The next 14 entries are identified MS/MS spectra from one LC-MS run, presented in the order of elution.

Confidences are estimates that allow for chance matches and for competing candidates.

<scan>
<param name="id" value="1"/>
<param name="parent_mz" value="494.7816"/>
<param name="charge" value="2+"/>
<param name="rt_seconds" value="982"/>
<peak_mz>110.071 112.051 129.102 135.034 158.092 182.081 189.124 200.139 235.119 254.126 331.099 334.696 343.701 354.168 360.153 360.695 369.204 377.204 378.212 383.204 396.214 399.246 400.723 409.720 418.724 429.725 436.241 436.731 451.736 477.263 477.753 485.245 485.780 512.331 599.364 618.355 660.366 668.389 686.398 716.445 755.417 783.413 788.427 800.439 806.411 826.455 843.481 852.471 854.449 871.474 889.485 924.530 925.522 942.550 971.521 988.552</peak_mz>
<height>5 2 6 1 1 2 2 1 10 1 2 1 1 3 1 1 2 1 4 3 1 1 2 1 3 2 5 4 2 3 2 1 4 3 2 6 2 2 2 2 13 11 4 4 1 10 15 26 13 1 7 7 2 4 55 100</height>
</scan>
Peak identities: 189.124 y2 | 254.126 b2-17 | 334.696 b6-18(2+) | 343.701 b6(2+) | 399.246 b3 | 400.723 b7(2+) | 436.241 b8(2+) | 485.780 parent-18(2+) | 512.331 b4 | 599.364 b5 | 668.389 b6-18 | 686.398 b6 | 783.413 b7-17 | 800.439 b7 | 843.481 a8 | 854.449 b8-17 | 871.474 b8 | 988.552 parent
ID: NRKLSSNAV - probable, 90%
Formula: C40H73N15O14 | Bond coverage: 6 of 8 | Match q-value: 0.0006 | Observed mass: 987.549 Da

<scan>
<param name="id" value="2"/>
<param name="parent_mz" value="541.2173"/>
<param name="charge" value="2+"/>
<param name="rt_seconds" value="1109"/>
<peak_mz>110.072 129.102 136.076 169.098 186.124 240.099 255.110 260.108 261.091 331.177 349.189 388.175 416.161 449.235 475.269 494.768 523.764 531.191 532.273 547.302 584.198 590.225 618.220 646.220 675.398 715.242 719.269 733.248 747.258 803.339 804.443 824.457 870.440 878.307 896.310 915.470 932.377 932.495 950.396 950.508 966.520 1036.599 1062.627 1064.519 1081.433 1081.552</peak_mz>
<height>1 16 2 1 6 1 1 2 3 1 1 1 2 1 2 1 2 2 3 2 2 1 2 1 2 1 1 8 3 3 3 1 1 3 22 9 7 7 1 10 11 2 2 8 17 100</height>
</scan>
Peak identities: 110.072 imm. H | 136.076 imm. Y | 169.098 b2-17 | 186.124 b2 | 261.091 y2-18 | 331.177 b3-18 | 349.189 b3 | 416.161 y3 | 531.191 y4 | 646.220 y5 | 715.242 y6-18 | 733.248 y6 | 803.339 b7 | 878.307 y7-18 | 896.310 y7 | 932.377 b8 | 1081.433 parent
ID: GKYSDDHEM - confident, 99%
Formula: C44H64N12O18S | Bond coverage: 7 of 8 | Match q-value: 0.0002 | Observed mass: 1080.420 Da

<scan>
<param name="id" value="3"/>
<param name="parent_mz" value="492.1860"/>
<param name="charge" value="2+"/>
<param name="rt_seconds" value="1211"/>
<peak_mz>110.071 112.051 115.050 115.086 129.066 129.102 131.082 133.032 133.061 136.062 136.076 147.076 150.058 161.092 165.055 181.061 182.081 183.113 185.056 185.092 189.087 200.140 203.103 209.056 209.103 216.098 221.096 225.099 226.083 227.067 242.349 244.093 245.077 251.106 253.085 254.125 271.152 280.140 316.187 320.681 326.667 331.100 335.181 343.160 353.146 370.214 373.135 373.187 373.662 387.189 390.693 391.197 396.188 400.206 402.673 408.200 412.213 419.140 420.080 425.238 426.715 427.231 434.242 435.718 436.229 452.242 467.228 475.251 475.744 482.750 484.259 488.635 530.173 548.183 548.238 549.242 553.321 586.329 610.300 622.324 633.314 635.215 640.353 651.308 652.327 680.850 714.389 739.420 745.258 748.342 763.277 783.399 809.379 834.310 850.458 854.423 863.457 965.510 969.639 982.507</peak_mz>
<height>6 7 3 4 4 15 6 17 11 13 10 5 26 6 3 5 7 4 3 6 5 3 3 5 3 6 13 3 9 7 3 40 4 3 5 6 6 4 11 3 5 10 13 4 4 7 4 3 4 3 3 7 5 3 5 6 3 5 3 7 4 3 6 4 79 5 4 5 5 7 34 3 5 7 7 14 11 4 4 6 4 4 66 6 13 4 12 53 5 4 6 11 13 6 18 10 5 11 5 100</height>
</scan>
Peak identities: 150.058 y1 | 161.092 a2 | 189.087 b2 | 221.096 y2 | 419.140 b4 | 530.173 b5-18 | 548.183 b5 | 635.215 b6 | 745.258 b7-18 | 763.277 b7 | 834.310 b8
ID: TSDDESQAM - probable, 90%
Formula: C36H58N10O20S | Bond coverage: 6 of 8 | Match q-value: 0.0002 | Observed mass: 982.357 Da
Likely co-fragmented peptide: DQVSHRGAL (2+), giving 244.093 b2 | 343.160 b3 | 553.321 y5 | 640.353 y6 | 739.420 y7

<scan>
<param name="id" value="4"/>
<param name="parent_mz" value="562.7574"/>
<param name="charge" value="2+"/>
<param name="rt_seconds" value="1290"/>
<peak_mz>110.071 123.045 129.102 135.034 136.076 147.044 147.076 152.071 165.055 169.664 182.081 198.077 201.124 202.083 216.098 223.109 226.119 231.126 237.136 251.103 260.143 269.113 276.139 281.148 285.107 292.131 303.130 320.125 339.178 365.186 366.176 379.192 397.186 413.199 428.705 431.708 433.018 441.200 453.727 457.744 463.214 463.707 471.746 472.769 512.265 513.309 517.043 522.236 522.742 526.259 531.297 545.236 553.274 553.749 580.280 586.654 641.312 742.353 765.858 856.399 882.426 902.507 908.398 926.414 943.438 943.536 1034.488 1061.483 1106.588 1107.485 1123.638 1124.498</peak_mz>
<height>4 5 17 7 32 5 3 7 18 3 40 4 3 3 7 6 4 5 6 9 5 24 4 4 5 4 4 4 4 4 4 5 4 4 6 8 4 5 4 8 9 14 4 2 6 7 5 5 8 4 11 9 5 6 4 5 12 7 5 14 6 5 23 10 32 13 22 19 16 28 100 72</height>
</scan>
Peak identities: 110.071 imm. H | 136.076 imm. Y | 182.081 y1 | 251.103 y2-18 | 269.113 y2 | 276.139 b2 | 303.130 internal TNS | 366.176 internal HVE | 413.199 b3 | 428.705 b7(2+) | 463.214 b8-18(2+) | 463.707 b8-17(2+) | 512.265 b4 | 553.749 parent-18(2+) | 641.312 b5 | 742.353 b6 | 856.399 b7 | 926.414 b8-17 | 943.438 b8
ID: M(ox)KHVETNSY - confident, 98%
Formula: C47H73N13O17S | Bond coverage: 7 of 8 | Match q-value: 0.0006 | Observed mass: 1123.500 Da

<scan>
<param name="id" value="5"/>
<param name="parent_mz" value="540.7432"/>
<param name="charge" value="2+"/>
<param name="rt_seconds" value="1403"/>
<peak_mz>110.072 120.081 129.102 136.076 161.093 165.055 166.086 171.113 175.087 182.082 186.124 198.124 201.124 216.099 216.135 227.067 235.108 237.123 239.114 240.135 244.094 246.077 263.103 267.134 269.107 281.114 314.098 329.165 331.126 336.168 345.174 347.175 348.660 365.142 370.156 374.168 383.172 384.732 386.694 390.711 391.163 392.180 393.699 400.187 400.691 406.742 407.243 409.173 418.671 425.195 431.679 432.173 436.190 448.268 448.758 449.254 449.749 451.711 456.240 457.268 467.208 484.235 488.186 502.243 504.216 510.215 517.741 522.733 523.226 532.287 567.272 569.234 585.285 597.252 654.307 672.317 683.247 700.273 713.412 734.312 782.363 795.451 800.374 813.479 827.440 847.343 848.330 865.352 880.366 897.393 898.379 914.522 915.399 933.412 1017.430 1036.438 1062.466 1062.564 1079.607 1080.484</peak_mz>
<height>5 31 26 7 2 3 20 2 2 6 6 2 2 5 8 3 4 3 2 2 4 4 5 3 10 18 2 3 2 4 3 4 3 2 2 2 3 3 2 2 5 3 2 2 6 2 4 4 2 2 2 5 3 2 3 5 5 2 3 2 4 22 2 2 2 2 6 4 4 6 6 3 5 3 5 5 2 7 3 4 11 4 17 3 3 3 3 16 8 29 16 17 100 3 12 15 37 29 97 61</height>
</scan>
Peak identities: 110.072 imm. H | 120.081 imm. F | 166.086 y1 | 198.124 b2-18 | 216.099 internal SQ | 216.135 b2 | 239.114 internal HT | 244.094 internal QD | 263.103 y2-18 | 269.107 internal MH | 281.114 y2 | 329.165 b3-18 | 331.126 internal SQD | 347.175 b3 | 370.156 internal MHT | 391.163 y3-18 | 392.180 b7-17(2+) | 400.691 b7(2+) | 409.173 y3 | 432.173 internal TSQD | 456.240 a4 | 467.208 b4-17 | 484.235 b4 | 567.272 b5-18 | 585.285 b5 | 597.252 y5 | 654.307 b6-18 | 672.317 b6 | 734.312 y6 | 782.363 b7-18 | 800.374 b7 | 847.343 y7-18 | 848.330 y7-17 | 865.352 y7 | 897.393 b8-18 | 898.379 b8-17 | 915.399 b8 | 1080.484 parent
ID: SKMHTSQDF - confident, 99%
Formula: C45H69N13O16S | Bond coverage: 7 of 8 | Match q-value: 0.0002 | Observed mass: 1079.472 Da

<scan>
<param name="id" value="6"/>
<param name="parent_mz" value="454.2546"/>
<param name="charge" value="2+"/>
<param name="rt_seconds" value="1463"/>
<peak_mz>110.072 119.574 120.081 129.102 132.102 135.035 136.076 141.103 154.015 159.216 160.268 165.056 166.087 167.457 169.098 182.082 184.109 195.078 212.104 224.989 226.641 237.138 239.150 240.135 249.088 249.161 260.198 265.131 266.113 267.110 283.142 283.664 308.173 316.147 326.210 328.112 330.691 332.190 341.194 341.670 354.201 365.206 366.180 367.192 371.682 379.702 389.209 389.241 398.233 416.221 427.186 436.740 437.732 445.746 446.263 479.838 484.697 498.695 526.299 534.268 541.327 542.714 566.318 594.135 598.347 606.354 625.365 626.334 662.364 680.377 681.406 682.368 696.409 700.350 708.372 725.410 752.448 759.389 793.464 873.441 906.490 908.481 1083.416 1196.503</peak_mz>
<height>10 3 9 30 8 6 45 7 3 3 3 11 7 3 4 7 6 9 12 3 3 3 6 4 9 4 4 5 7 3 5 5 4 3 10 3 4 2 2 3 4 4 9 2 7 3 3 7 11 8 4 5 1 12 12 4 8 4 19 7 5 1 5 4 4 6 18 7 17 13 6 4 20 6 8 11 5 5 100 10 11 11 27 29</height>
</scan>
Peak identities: 110.072 imm. H | 132.102 y1 | 184.109 a2 | 195.078 b2-17 | 212.104 b2 | 260.198 y2 | 265.131 b3-18 | 266.113 b3-17 | 283.142 b3 | 308.173 internal AVH | 316.147 b6-17(2+) | 366.180 internal VHE | 379.702 b7-18(2+) | 389.241 y3 | 445.746 parent-17(2+) | 526.299 y4 | 534.268 internal PAVHE | 625.365 y5 | 662.364 internal PAVHEK | 696.409 y6 | 759.389 b7-17 | 793.464 y7
ID: NPAVHEKL - confident, 99%
Formula: C40H66N12O12 | Bond coverage: 7 of 7 | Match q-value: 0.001 | Observed mass: 906.495 Da

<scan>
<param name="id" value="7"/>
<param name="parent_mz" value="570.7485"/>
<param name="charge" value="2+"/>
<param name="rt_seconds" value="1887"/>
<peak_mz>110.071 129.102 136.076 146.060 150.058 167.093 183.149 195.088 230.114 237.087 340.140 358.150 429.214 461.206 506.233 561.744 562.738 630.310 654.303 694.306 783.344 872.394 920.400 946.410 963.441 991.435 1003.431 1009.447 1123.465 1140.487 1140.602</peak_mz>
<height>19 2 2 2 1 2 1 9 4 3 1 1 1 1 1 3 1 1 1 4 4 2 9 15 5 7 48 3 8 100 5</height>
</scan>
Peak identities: 110.071 imm. H | 136.076 imm. Y | 150.058 y1 | 167.093 a2 | 195.088 b2 | 340.140 b3-18 | 358.150 b3 | 506.233 internal GYER | 561.744 parent-18(2+) | 654.303 y5 | 783.344 y6 | 920.400 b7 | 946.410 y7 | 963.441 a8 | 991.435 b8 | 1003.431 y8 | 1140.487 parent
ID: HGYERYNAM - confident, 99%
Formula: C49H69N15O15S | Bond coverage: 6 of 8 | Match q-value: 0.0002 | Observed mass: 1139.482 Da

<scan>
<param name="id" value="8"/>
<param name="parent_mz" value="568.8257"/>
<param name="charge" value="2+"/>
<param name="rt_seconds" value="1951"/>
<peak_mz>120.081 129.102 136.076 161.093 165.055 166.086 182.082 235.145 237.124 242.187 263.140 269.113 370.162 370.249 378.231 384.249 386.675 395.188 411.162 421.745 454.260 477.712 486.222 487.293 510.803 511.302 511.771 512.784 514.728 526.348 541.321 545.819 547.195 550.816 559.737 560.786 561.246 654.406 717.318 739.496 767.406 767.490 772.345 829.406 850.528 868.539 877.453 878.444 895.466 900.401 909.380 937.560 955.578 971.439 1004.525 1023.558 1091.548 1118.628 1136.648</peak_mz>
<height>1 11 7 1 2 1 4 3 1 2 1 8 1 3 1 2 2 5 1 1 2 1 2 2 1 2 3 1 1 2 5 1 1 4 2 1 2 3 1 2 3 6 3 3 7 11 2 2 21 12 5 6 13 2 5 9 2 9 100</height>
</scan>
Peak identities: 136.076 imm. Y | 182.082 y1 | 242.187 b2 | 269.113 y2 | 370.162 y3 | 370.249 b3 | 384.249 b6(2+) | 526.348 b4 | 541.321 internal KQRQ | 654.406 b5 | 739.496 a6 | 767.406 y6 | 767.490 b6 | 850.528 b7-18 | 868.539 b7 | 877.453 y7-18 | 878.444 y7-17 | 895.466 y7 | 937.560 b8-18 | 955.578 b8 | 1023.558 y8 | 1136.648 parent
ID: LKQRQLTSY - confident, 99%
Formula: C50H85N15O15 | Bond coverage: 8 of 8 | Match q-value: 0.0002 | Observed mass: 1135.637 Da

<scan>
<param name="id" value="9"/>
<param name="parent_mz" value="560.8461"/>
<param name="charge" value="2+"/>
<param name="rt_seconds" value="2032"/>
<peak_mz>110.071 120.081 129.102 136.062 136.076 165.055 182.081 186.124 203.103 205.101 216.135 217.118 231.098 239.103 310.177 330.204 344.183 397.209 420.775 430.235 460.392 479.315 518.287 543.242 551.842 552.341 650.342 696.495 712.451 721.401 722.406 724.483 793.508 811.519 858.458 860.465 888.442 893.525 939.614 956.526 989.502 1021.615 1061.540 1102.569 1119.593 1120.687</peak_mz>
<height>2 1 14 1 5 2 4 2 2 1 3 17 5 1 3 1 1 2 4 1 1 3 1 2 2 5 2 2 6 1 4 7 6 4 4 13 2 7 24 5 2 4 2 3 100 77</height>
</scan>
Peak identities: 136.076 imm. Y | 182.081 y1 | 310.177 y2 | 397.209 y3 | 551.842 parent-18(2+) | 724.483 b6 | 793.508 b7-18 | 811.519 b7 | 893.525 y7 | 939.614 b8 | 1021.615 y8 | 1120.687 parent
ID: VKNRLLSKY - confident, 99%
Formula: C51H89N15O13 | Bond coverage: 5 of 8 | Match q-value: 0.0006 | Observed mass: 1119.678 Da

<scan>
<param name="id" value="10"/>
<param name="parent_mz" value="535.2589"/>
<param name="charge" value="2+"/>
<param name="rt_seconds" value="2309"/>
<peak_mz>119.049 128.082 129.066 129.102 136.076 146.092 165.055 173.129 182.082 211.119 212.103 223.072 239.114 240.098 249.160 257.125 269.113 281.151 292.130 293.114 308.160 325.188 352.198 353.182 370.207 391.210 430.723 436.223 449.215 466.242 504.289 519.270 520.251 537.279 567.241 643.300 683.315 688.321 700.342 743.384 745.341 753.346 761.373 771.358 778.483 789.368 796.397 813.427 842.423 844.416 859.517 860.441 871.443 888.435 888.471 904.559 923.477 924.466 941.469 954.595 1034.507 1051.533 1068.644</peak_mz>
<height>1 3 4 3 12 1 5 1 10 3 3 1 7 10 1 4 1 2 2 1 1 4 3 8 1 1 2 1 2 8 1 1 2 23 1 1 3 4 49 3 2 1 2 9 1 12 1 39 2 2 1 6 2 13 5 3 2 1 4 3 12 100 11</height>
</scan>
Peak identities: 129.066 b2 | 136.076 imm. Y | 182.082 y1 | 281.151 y2 | 688.321 b7 | 761.373 a8 | 771.358 b8-18 | 789.368 b8 | 860.441 a9 | 888.435 b9
ID: GASQRGMTVY - probable, 90%
Formula: C44H72N14O15S | Bond coverage: 4 of 9 | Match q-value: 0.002 | Observed mass: 1068.503 Da
Likely co-fragmented peptide: QQIYARQY (2+), giving 257.125 b2 | 370.207 b3 | 466.242 y3 | 537.279 y4 | 700.342 y5 | 813.427 y6 | 888.471 b7

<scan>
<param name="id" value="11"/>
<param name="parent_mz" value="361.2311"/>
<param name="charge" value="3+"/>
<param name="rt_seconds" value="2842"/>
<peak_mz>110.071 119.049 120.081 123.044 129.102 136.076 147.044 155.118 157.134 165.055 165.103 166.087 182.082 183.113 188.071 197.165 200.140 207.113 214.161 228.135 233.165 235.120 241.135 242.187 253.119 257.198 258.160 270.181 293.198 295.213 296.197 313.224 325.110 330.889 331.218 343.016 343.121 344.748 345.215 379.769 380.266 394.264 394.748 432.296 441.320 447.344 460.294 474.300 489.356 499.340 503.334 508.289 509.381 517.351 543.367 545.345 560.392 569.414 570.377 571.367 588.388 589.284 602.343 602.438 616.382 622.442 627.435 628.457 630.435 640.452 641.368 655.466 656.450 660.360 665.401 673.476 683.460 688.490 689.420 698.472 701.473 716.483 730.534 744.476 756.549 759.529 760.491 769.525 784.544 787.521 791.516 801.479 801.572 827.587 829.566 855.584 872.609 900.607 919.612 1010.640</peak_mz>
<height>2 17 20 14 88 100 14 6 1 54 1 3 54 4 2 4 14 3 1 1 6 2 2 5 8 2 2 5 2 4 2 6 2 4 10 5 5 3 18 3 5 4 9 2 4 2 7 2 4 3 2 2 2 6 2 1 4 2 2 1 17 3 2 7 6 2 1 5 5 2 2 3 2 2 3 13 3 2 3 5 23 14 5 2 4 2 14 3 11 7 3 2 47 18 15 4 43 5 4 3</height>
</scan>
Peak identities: 120.081 imm. F | 136.076 imm. Y | 182.082 y1 | 183.113 b2-17 | 200.140 b2 | 253.119 y2 | 295.213 b3-18 | 296.197 b3-17 | 313.224 b3 | 441.320 b4 | 460.294 internal KFIA | 517.351 internal LKKF | 569.414 b5 | 641.368 y5 | 688.490 a6 | 698.472 b6-18 | 716.483 b6 | 801.572 a7 | 829.566 b7 | 872.609 a8 | 900.607 b8 | 1010.640 y8
ID: AKLKKFIAY - confident, 99%
Formula: C54H88N12O11 | Bond coverage: 8 of 8 | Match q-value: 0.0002 | Observed mass: 1080.671 Da

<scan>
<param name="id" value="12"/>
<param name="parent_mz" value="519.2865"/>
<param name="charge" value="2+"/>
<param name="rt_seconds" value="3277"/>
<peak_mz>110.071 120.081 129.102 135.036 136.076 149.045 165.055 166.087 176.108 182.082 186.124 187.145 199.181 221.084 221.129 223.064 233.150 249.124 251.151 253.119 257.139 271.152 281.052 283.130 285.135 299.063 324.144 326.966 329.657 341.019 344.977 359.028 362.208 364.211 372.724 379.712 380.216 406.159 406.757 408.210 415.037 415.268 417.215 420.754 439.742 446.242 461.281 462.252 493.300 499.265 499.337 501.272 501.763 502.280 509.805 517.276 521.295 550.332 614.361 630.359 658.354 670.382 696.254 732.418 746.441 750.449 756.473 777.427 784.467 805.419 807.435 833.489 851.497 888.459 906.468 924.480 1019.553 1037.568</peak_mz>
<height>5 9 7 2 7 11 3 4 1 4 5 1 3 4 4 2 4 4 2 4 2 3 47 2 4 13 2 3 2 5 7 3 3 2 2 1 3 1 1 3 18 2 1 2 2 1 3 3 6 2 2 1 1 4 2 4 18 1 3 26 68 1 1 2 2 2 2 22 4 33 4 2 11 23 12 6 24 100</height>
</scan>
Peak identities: 110.071 imm. H | 120.081 imm. F | 233.150 y2 | 271.152 b2 | 362.208 y3-18 | 380.216 y3 | 408.210 b3 | 493.300 a4 | 499.265 y4-18 | 517.276 y4 | 521.295 b4 | 630.359 y5 | 658.354 b5 | 777.427 a6 | 805.419 b6 | 888.459 b7-18 | 906.468 b7 | 1037.568 parent
ID: NRHLHFTL - confident, 99%
Formula: C47H72N16O11 | Bond coverage: 6 of 7 | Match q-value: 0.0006 | Observed mass: 1036.558 Da

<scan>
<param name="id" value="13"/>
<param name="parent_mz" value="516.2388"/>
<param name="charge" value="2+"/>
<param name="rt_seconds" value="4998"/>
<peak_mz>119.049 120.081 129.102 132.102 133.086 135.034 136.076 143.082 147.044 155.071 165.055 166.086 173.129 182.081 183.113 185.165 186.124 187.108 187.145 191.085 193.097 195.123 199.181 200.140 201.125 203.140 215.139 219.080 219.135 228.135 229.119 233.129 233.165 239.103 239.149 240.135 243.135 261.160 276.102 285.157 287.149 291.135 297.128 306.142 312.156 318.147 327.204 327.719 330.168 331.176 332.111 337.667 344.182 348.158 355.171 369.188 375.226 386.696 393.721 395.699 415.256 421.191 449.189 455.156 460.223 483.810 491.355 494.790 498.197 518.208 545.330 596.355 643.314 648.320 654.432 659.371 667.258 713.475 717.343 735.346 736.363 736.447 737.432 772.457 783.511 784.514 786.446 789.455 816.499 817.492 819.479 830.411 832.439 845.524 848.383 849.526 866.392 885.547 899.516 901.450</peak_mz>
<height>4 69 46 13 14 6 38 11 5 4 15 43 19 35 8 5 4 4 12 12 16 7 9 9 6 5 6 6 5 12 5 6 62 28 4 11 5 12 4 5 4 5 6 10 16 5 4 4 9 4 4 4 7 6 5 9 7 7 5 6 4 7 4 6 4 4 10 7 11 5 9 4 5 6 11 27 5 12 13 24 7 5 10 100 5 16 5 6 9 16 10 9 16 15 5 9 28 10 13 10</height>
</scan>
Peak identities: 120.081 imm. F | 136.076 imm. Y | 166.086 y1 | 183.113 b2-17 | 200.140 b2 | 297.128 y2 | 318.147 internal GPY | 348.158 internal PYS | 449.189 internal MGPY | 648.320 b6 | 717.343 b7-18 | 735.346 b7 | 848.383 b8-18 | 866.392 b8
ID: AKMGPYSMF - confident, 99%
Formula: C47H70N10O12S2 | Bond coverage: 4 of 8 | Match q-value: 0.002 | Observed mass: 1030.463 Da

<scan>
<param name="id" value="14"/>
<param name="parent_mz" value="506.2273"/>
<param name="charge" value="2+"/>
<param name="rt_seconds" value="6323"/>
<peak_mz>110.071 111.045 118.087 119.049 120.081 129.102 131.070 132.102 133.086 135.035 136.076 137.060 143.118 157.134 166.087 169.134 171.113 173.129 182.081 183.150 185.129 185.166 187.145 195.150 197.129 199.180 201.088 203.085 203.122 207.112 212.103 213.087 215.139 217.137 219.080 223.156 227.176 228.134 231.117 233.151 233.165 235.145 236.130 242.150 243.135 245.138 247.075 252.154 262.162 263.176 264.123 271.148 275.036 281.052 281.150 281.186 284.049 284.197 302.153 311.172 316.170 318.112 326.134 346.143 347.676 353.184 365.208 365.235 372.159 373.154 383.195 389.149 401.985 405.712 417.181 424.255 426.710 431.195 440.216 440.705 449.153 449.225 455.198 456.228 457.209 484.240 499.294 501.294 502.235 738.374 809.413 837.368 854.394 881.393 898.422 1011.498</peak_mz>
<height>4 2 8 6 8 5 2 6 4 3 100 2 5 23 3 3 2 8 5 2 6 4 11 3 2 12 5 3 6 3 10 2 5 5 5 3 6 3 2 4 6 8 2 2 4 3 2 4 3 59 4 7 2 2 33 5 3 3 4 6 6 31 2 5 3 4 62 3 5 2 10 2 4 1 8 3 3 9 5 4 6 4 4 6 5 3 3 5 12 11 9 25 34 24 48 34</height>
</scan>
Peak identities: 118.087 y1 | 136.076 imm. Y | 203.085 b2 | 281.150 y2 | 318.112 b3 | 389.149 b4 | 502.235 b5
ID: MADALDNYV - confident, 99%
Formula: C43H66N10O16S | Bond coverage: 6 of 8 | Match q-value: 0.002 | Observed mass: 1010.440 Da

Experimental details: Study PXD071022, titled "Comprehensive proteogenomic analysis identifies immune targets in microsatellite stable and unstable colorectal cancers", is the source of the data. Organism: Homo sapiens. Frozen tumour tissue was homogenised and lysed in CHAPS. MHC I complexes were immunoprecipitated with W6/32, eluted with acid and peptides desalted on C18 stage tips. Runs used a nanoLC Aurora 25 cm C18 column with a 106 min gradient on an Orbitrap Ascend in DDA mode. Conditions of this sample: material: primary tumor tissue (colon); clinical group: colorectal adenocarcinoma; extract: HLA class I peptides (W6/32 immunoprecipitation). No digest: the peptides were measured without adding a protease. Mass spectrometer used: Orbitrap Ascend.